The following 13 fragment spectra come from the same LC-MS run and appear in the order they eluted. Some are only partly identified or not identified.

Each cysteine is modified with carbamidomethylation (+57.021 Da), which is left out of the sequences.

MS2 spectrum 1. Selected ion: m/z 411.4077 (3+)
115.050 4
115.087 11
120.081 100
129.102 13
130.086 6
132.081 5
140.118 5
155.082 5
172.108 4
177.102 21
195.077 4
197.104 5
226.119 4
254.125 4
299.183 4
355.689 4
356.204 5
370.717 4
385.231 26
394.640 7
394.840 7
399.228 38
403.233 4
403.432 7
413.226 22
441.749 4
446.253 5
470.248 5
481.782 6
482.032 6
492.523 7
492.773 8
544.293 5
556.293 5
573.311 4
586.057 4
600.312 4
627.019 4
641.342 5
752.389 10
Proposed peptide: no confident match

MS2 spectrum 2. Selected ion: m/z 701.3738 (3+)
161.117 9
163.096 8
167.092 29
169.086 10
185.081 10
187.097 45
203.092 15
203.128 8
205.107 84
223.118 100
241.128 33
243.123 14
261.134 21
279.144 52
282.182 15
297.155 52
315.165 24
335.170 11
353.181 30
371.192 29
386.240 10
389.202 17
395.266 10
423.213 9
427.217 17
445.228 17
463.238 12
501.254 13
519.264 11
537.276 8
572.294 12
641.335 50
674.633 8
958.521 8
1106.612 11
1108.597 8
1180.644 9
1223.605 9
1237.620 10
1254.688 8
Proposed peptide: unidentified

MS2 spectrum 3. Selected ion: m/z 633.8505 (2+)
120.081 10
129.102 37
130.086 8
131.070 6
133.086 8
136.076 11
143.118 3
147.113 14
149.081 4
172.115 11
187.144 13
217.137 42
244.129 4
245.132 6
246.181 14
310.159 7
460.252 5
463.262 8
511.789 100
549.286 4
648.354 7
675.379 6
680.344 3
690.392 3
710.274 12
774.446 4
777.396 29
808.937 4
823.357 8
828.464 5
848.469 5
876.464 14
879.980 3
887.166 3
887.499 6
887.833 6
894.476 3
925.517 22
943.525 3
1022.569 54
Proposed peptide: none found

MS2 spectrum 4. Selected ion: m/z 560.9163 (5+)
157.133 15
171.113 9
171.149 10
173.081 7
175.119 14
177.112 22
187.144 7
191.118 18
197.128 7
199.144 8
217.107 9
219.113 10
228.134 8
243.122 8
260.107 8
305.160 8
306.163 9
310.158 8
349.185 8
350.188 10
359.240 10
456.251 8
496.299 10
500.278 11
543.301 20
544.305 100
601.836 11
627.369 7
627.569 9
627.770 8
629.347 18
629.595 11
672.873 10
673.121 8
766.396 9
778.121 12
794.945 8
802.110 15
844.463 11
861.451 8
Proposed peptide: LGVQYAKRTVVGSNARCIAFLHALR
Probability correct: 60%
What each peak is: 175.12 [y1] | 359.24 [y3] | 496.30 [y4] | 844.46 [y22^3] | 171.11 [b2]

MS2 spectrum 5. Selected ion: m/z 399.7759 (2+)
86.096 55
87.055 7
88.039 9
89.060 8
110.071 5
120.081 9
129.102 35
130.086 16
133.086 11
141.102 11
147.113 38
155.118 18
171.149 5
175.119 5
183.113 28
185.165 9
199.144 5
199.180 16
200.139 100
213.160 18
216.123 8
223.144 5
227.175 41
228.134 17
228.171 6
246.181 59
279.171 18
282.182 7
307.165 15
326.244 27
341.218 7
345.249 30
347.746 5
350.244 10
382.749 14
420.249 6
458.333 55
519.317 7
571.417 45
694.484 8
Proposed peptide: NLILVVK
Probability correct: 85%
Theoretical neutral mass: 797.5375 Da | Species: Drosophila melanogaster
What each peak is: 147.11 [y1] | 246.18 [y2] | 345.25 [y3] | 458.33 [y4] | 571.42 [y5] | 228.13 [b2] | 341.22 [b3] | 129.10 [y1-H2O] | 130.09 [y1-NH3] | 228.17 [y2-H2O] | 87.06 [a1] | 200.14 [a2] | 171.15 [int(VV-CO)] | 185.17 [int(LV-CO)] | 199.14 [int(VV)] | 199.18 [int(LI-CO)] | 213.16 [int(LV)] | 227.18 [int(LI)] | 326.24 [int(ILV)] | 86.10 [immonium L/I]

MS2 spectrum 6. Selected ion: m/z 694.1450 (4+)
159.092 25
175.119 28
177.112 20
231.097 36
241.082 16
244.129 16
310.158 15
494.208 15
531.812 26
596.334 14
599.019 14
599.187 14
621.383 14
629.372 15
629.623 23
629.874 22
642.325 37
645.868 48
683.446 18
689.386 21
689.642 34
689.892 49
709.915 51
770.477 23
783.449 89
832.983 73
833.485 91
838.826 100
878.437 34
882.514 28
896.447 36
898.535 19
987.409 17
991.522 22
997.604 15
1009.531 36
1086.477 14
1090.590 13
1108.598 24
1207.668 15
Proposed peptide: (ac)-VVKKIKAMVQQGVDVVLFQNGQFR
Probability correct: 30%
Other possibilities: VVK(ac)KIKAMVQQGVDVVLFQNGQFR [10%]; VVKK(ac)IKAMVQQGVDVVLFQNGQFR [10%]; VVKKIK(ac)AMVQQGVDVVLFQNGQFR [10%]
Positional isomers that this scan does not fully resolve.
What each peak is, assuming the first: 175.12 [y1] | 896.45 [y7] | 1009.53 [y8] | 1108.60 [y9] | 1207.67 [y10] | 833.49 [b15^2] | 689.64 [p-H2O^4] | 689.89 [p-NH3^4]

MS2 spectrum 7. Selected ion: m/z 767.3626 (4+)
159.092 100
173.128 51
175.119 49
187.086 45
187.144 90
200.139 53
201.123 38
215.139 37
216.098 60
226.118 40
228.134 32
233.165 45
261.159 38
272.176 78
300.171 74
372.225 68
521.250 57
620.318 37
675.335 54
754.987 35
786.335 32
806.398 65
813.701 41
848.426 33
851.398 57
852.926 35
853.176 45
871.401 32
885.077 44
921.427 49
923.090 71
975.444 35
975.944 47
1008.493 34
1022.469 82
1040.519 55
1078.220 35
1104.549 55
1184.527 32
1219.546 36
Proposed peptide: unassigned

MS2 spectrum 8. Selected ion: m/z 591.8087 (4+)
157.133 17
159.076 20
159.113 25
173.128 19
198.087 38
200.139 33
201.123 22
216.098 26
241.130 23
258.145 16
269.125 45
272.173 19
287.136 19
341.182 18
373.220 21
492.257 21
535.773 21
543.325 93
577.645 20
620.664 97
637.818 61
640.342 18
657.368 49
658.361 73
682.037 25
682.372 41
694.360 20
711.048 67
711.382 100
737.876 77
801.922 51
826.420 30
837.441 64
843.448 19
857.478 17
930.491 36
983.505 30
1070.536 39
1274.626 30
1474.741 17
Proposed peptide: no peptide assigned

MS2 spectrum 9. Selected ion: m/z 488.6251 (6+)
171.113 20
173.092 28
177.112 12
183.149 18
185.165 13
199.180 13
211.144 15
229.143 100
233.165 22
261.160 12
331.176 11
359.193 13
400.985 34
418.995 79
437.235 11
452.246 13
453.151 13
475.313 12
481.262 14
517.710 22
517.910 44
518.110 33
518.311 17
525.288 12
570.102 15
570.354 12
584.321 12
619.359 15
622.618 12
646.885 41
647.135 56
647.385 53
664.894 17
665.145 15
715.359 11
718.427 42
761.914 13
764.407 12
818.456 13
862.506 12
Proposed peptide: no peptide assigned

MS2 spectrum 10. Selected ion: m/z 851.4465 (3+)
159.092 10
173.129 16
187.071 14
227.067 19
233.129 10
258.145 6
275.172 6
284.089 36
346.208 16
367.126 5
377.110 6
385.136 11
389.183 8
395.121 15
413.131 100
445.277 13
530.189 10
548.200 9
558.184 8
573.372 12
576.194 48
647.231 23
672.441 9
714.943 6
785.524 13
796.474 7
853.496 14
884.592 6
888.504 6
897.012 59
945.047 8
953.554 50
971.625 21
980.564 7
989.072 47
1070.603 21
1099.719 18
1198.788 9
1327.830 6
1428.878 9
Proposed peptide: unidentified

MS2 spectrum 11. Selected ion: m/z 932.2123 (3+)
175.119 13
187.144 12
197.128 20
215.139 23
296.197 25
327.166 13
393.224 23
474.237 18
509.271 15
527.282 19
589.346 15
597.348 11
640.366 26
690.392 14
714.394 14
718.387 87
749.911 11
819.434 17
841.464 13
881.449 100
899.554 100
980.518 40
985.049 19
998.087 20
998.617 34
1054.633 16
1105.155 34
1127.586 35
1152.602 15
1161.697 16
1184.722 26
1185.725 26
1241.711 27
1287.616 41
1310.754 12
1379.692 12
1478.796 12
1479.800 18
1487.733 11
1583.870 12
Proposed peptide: unassigned

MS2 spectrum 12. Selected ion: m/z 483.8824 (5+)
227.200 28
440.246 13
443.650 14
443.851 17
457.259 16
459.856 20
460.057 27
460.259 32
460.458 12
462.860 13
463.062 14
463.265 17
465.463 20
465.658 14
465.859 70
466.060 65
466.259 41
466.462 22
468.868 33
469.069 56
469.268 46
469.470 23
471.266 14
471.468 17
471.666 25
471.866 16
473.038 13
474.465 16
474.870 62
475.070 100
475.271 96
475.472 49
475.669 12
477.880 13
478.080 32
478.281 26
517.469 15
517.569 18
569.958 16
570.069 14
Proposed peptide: unknown

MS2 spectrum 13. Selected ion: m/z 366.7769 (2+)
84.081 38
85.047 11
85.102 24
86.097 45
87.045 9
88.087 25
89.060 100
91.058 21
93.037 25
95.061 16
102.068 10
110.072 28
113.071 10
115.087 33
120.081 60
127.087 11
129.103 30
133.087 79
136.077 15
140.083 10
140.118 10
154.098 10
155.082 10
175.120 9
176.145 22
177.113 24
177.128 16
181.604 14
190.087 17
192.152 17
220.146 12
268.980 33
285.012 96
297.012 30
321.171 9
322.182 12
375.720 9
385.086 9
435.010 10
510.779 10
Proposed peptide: no peptide assigned

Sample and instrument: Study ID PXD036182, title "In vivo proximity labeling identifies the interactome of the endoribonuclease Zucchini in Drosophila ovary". The sample is from Drosophila melanogaster. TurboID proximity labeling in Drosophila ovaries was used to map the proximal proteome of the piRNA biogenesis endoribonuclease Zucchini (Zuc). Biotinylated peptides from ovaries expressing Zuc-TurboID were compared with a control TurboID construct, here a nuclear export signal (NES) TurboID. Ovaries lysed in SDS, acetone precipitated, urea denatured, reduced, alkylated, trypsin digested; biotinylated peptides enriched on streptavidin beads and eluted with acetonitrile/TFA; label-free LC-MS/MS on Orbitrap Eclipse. Conditions of this sample: material: ovary; genotype: transgenic Zucchini-TurboID; treatment: bait: Zucchini-TurboID; extract: streptavidin-enriched biotinylated peptides. Digestion protease: trypsin. Fragmentation was carried out by HCD, with Orbitrap Eclipse as the instrument.